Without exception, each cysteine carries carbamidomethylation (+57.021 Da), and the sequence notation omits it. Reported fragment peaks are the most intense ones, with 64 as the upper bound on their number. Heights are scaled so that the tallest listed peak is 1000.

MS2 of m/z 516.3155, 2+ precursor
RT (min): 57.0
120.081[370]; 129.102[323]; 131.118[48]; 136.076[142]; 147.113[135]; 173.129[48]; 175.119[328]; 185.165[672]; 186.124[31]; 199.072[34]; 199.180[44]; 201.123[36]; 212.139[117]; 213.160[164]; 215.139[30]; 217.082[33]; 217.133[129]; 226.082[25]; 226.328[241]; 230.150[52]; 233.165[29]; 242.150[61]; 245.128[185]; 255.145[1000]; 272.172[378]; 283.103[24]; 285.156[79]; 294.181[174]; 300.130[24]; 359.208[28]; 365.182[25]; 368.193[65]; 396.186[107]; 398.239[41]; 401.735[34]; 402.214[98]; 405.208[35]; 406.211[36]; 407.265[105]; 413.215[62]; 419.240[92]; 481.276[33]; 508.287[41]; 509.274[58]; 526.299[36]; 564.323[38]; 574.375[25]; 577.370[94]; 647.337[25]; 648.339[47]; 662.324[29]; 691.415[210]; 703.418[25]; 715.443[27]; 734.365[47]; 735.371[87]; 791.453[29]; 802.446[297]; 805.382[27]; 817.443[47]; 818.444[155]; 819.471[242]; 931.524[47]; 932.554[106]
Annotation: 147.113 is y1 +K | 294.181 is y2 +F | 407.265 is y3 +L | 577.370 is y5 +GL | 691.415 is y6 +N | 819.471 is y7 +Q | 932.554 is y8 +L | 213.160 is b2 +VL | 129.102 is y1-H2O | 802.446 is y7-NH3 | 185.165 is a2 | 285.156 is int. NGL | 300.130 is int. QNG | 398.239 is int. NGLL | 413.215 is int. LQNG | 120.081 is imm F
Assignment: VLQNGLLFK
Confidence: probable, 95%
Mods: none
Elemental formula: C49H82N12O12
Calculated monoisotopic mass: 1030.6175 Da
Error: -1.0 ppm
Share of listed intensity explained: 42%
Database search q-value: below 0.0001
Neutral mass: 1030.616 Da
Order not fixed by the main ion series: G5-L6

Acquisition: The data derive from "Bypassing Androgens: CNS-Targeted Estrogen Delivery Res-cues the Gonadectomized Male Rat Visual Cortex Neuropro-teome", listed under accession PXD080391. The sample was sourced from Rattus norvegicus. Proteins were digested with trypsin. Which instrument? Orbitrap Exploris 480.